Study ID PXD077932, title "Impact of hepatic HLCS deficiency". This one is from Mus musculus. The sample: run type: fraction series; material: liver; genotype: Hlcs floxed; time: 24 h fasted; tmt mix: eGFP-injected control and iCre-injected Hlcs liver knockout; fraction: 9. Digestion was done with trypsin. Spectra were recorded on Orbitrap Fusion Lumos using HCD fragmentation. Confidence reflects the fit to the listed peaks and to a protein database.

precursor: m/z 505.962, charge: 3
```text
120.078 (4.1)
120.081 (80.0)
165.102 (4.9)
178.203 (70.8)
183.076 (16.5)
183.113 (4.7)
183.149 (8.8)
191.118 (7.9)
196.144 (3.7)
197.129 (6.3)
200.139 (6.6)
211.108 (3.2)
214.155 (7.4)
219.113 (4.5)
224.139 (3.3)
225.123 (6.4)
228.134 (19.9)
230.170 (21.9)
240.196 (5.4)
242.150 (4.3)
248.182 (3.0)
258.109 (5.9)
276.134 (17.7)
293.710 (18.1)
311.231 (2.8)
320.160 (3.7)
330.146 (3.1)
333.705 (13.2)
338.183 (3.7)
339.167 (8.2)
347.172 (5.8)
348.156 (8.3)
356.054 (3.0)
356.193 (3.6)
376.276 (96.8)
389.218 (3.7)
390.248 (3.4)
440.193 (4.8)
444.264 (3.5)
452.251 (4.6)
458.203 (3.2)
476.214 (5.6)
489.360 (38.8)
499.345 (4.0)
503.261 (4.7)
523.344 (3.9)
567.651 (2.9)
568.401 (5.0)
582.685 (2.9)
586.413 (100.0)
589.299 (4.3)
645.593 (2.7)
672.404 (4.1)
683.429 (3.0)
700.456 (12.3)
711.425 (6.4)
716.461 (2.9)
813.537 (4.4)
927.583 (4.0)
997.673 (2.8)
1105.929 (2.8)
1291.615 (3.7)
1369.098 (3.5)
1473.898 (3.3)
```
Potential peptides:
1. (ac)-SAFQINLNPLK(tmt), probability 0.99
Mods: acetylation on the N-terminus and a TMT 6/10/11-plex tag on K11
Elemental formula: C67[13C]4H115N16[15N]O19
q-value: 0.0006
Residues the ladder does not order: S1-F3
Assigned peaks:
376.276  y1
489.360  y2
586.413  y3
293.710  y3²⁺
700.456  y4
813.537  y5
927.583  y6
390.248  y8³⁺
348.156  b3
476.214  b4
589.299  b5
568.401  y3-H2O
683.429  y4-NH3
183.076  b2-H2O
330.146  b3-H2O
458.203  b4-H2O
320.160  a3
191.118  int(AF-CO)
200.139  int(IN-CO)
214.155  int(QI-CO)
219.113  int(AF)
228.134  int(IN)
242.150  int(QI)
276.134  int(FQ)
347.172  int(AFQ)
356.193  int(QIN)
389.218  int(FQI)
503.261  int(FQIN)
120.081  Imm-F
230.170  cleaved tag